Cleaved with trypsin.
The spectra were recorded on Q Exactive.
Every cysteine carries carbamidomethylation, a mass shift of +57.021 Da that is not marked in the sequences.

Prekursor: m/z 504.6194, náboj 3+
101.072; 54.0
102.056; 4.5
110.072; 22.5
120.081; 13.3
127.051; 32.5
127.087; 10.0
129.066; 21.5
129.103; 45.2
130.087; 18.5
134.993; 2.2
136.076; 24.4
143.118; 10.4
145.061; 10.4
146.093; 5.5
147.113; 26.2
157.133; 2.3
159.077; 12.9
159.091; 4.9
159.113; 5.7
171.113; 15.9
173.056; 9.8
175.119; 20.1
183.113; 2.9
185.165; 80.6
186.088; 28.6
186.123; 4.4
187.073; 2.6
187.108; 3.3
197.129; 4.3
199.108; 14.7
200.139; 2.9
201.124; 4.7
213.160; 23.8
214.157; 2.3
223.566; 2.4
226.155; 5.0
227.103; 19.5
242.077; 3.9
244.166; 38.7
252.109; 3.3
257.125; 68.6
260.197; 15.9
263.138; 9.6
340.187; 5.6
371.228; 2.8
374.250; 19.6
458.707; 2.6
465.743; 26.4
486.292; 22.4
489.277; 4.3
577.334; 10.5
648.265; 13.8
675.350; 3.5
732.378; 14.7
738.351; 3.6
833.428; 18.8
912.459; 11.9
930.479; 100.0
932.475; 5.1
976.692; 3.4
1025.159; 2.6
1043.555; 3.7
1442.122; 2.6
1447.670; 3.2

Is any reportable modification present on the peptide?
No, none to report.

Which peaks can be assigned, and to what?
[(175.12, "y1 +R"), (374.25, "y3 +AK"), (489.28, "y4 +D"), (675.35, "y5 +W"), (732.38, "y6 +G"), (833.43, "y7 +T"), (930.48, "y8 +P"), (465.74, "y8++"), (1043.56, "y9 +I"), (213.16, "b2 +LV"), (912.46, "y8-H2O"), (185.17, "a2"), (257.13, "internal-AGQ"), (101.07, "imm Q"), (159.09, "imm W")]

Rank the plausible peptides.
LVAGQIPTGWDAKR
Reliability: 0.90

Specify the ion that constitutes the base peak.
m/z 930.479 is due to y8, that is, the last 8 residues (PTGWDAKR), charge 1+.

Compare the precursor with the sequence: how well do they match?
The theoretical m/z is 504.6158, which gives an error of +7.1 ppm.

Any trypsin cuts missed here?
1 (after K13).

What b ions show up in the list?
b2.